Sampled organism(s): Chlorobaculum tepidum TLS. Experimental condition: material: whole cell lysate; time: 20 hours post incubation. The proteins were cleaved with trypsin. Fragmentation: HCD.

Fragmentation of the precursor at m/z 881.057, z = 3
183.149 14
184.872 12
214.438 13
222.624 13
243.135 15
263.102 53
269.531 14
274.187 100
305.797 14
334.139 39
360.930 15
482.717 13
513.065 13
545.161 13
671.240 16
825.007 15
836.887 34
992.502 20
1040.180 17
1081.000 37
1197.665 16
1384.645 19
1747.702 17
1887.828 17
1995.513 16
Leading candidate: FDAM(ox)PLYDTSGPFGDAEREHDVR (60%)
Measured neutral mass: 2640.149 Da
Explained peaks:
ion	m/z
b2	263.102
y2	274.187
b3	334.139
y15^2+	836.887
y19^2+	1081.000